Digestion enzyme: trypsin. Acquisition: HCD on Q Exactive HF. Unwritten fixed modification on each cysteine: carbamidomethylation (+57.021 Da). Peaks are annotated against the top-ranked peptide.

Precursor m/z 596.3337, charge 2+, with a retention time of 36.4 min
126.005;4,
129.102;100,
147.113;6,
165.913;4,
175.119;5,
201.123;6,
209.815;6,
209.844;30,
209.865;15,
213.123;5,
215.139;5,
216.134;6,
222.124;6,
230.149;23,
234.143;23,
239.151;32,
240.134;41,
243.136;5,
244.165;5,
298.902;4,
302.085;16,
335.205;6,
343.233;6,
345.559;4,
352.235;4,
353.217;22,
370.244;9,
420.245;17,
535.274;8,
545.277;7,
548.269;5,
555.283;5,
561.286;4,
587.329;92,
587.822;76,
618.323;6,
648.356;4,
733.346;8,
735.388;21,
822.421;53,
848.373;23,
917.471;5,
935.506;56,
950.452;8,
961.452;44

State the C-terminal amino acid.
Lysine, K.

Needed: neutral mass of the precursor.
A neutral mass of 1190.653 Da follows from (m/z − 1.00728) × 2.

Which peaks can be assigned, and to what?
y(1) +K 147.113; y(2) +S 234.143; y(4) +SV 420.245; y(5) +D 535.274; y(6) +L 648.356; y(7) +S 735.388; y(8) +S 822.421; y(9) +L 935.506; b(3) +QKL 370.244; y(1)-H2O 129.102; y(2)-H2O 216.134; b(2)-H2O 239.151; b(2)-NH3 240.134; b(3)-H2O 352.235; b(3)-NH3 353.217; p-H2O^2 587.329; p-NH3^2 587.822; int(LS) 201.123

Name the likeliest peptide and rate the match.
QKLSSLDSVSK
Reliability: confident, 99%

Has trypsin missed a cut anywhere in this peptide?
1: after K2.

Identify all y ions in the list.
y1, y2, y4, y5, y6, y7, y8 and y9.

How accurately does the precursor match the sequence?
The theoretical value, m/z 596.3326, yields a relative error of +1.8 ppm.